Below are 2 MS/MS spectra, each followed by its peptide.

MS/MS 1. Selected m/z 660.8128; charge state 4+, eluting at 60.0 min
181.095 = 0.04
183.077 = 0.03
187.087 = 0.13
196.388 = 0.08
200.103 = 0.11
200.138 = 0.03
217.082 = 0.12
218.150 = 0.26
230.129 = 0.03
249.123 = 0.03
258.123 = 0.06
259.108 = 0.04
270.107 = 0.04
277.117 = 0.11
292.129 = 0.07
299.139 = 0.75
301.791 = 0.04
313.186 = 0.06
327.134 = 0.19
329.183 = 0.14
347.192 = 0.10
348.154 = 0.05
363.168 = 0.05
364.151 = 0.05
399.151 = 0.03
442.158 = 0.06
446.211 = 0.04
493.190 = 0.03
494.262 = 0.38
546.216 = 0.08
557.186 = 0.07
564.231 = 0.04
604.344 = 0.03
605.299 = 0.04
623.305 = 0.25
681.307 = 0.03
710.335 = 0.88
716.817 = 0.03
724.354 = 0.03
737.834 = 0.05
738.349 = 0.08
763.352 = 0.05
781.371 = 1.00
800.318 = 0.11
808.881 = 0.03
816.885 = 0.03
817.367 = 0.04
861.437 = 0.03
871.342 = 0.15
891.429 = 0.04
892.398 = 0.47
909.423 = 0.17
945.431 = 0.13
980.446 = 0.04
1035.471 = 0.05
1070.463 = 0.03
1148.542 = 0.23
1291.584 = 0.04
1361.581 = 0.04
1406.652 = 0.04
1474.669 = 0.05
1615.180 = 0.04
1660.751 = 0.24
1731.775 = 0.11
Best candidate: YYDDKDAKYQALWAQASEFEAK
Estimated probability: 99%
Calculated monoisotopic mass: 2639.2180 Da
From protein: Fruit body lectin homologue (tap1, Q50IV4)
Peak labels: [(200.103, "int. QA"), (200.138, "y2-H2O"), (217.082, "int. SE"), (218.150, "y2"), (230.129, "int. WA-CO"), (249.123, "int. EF-CO"), (258.123, "int. WA"), (259.108, "int. EF-H2O"), (277.117, "int. EF"), (292.129, "int. YQ"), (299.139, "a2"), (313.186, "int. QAL"), (327.134, "b2"), (329.183, "y3-H2O"), (347.192, "y3"), (348.154, "int. FEA"), (363.168, "int. YQA"), (364.151, "int. SEF"), (442.158, "b3"), (446.211, "y8-H2O 2+"), (493.190, "int. SEFE"), (494.262, "y4"), (557.186, "b4"), (605.299, "y5-H2O"), (623.305, "y5"), (681.307, "b11 2+"), (710.335, "y6"), (737.834, "b12 2+"), (763.352, "y7-H2O"), (781.371, "y7"), (800.318, "b6"), (871.342, "b7"), (891.429, "y8-H2O"), (892.398, "y8-NH3"), (909.423, "y8"), (1148.542, "y10-H2O"), (1361.581, "b11"), (1474.669, "b12"), (1660.751, "b13"), (1731.775, "b14")]

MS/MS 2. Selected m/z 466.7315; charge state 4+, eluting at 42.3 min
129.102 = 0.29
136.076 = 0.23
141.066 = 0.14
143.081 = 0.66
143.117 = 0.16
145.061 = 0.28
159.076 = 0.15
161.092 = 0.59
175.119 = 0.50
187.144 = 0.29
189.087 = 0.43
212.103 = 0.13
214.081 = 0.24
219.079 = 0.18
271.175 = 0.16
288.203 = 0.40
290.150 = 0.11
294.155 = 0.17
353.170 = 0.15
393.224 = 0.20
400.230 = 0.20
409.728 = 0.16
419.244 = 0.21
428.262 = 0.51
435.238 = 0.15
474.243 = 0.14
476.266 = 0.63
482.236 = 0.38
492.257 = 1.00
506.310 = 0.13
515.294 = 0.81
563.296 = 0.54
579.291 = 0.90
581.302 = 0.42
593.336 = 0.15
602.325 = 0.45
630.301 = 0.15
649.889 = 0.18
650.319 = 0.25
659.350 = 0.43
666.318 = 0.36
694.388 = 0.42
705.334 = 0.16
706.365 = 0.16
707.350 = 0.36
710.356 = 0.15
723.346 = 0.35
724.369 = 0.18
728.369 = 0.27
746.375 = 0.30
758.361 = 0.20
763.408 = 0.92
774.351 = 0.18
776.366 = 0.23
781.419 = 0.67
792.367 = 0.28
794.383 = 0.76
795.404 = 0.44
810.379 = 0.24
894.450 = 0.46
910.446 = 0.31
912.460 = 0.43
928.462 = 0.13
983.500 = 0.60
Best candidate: STGVHVLSMAASGSSGM[Oxidation]LR
Estimated probability: 99%
Calculated monoisotopic mass: 1862.8979 Da
From protein: Fruit body lectin homologue (tap1, Q50IV4)
Peak labels: [(141.066, "int. TG-H2O"), (143.081, "int. AA"), (145.061, "int. SG"), (159.076, "int. TG"), (161.092, "a2"), (175.119, "y1"), (189.087, "b2"), (219.079, "int. SM"), (271.175, "y2-NH3"), (288.203, "y2"), (290.150, "y5 2+"), (294.155, "int. GVH"), (353.170, "y7-H2O 2+"), (393.224, "int. GVHV"), (428.262, "y4-CH4SO"), (435.238, "y3"), (482.236, "b5"), (492.257, "y4"), (515.294, "y5-CH4SO"), (563.296, "b6-H2O"), (579.291, "y5"), (581.302, "b6"), (602.325, "y6-CH4SO"), (659.350, "y7-CH4SO"), (666.318, "y6"), (694.388, "b7"), (705.334, "y7-H2O"), (723.346, "y7"), (746.375, "y8-CH4SO"), (763.408, "b8-H2O"), (781.419, "b8"), (792.367, "y8-H2O"), (810.379, "y8"), (894.450, "b9-H2O"), (912.460, "b9"), (983.500, "b10")]

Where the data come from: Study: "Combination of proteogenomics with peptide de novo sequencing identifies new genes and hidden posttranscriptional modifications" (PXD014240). Sample organism: Sordaria macrospora. The sample: strain: R19027 (wild type); genotype: wild type; genome: PRJNA391581; material: mycelium; time: 7 days; medium: BMM liquid medium; method: trypsin digestion, pH 8. Digestion protease: trypsin.